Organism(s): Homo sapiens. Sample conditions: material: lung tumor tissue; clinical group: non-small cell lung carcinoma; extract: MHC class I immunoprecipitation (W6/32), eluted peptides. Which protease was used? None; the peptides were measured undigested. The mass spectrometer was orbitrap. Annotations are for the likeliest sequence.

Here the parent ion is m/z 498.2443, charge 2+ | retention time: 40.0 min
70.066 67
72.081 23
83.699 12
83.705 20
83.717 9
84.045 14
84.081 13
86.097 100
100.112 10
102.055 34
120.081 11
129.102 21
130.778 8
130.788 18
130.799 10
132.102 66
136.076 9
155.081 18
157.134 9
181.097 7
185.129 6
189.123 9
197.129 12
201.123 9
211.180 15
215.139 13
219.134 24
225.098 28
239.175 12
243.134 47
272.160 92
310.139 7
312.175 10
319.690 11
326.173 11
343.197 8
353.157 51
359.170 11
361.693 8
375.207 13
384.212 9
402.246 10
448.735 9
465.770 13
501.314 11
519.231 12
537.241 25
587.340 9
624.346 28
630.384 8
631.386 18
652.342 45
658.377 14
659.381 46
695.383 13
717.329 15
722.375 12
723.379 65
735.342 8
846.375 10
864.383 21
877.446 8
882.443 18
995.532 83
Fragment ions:
y1 +L: 132.102
b2 +SH: 225.098
b3 +Q: 353.157
b5 +PS: 537.241
b7 +PT: 735.342
b8 +E: 864.383
y2-H2O: 243.134
b5-H2O: 519.231
b7-H2O: 717.329
b7-H2O²⁺: 359.170
b8-H2O: 846.375
Imm-P: 70.066
Imm-E-H2O: 84.045
Imm-L/I: 86.097
Imm-E: 102.055
Likeliest peptide: SHQPSPTEL (prob. 85%)
Formula: C42H66N12O16; Matched intensity: 37%; Precursor neutral mass: 994.474 Da; Stretches of unproven order: S1-H2, P4-S5, P6-T7